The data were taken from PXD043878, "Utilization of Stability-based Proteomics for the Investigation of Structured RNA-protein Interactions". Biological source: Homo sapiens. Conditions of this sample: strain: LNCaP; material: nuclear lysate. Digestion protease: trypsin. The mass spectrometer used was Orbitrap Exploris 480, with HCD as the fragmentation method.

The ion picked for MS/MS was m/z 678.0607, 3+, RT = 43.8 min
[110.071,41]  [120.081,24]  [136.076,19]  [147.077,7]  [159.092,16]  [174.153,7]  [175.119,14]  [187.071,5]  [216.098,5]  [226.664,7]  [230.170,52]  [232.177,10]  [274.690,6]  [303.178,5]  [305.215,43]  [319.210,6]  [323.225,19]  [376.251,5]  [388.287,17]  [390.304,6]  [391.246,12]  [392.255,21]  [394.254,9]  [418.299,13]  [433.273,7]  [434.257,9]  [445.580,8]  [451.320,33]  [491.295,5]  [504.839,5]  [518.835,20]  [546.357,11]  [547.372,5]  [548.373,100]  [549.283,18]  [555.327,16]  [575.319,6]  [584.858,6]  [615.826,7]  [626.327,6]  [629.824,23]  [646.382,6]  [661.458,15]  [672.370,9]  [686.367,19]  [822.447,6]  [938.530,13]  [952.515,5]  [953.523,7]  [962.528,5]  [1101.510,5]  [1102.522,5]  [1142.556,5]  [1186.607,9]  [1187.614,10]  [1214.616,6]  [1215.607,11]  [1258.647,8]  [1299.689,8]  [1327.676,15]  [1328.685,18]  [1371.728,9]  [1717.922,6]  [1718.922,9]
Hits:
#1 [+304.2071]-EDK[+304.2071]GAC[+45.9877]LLPK[+304.2071]: 0.99
Mods: a TMTpro tag on the N-terminus, a TMTpro tag on K3, methylthio (MMTS) blocking on C6 and a TMTpro tag on K10 | Chemical formula: C71[13C]21H157N15[15N]6O24S2 | Calculated monoisotopic mass: 2031.1678 Da | Bond coverage: 8 of 9 | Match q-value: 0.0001 | Taxon: Bos taurus | Measured neutral mass: 2031.160 Da | Order taken from the database: G4-A5
Fragment annotation: 451.320 [y1], 548.373 [y2], 274.690 [y2^2], 661.458 [y3], 434.257 [b1], 549.283 [b2], 491.295 [b3^2], 555.327 [b5^2], 1258.647 [b6], 629.824 [b6^2], 1371.728 [b7], 686.367 [b7^2], 305.215 [whole tag]